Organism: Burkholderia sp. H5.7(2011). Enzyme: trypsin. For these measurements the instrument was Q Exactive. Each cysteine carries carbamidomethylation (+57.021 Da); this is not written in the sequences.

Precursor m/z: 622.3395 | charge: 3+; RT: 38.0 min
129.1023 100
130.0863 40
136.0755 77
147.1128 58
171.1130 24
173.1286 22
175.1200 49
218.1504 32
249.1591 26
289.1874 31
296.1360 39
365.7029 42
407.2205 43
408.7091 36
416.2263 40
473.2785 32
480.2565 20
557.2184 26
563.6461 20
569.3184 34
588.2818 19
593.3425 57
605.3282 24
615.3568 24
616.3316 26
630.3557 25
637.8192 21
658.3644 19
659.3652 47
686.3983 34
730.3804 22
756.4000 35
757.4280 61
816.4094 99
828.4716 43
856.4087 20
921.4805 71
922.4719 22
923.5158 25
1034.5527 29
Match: TGHALLHTLYQQNVAAK - near certain, 99%
Mods: none | Formula: C83H133N25O24 | Monoisotopic mass: 1863.9955 Da | Explained intensity: 51% | Backbone bonds with an ion: 10 of 16 | Precursor neutral mass: 1863.997 Da | Order not shown by the fragments: T1-H3, A4-L5, Y10-Q11, Q12-V14
Assigned peaks: {"y1-H2O": 129.1023, "imm(Y)": 136.0755, "y8": 921.4805, "y1": 147.1128, "b6": 593.3425, "b8-H2O 2+": 407.2205, "b7 2+": 365.7029, "b8 2+": 416.2263, "y1-NH3": 130.0863, "b3": 296.1360, "y2": 218.1504, "y3": 289.1874, "y9": 1034.5527, "precursor-H2O 3+": 616.3316, "y6": 630.3557, "int(VA)": 171.1130, "b13-H2O 2+": 730.3804, "b5": 480.2565}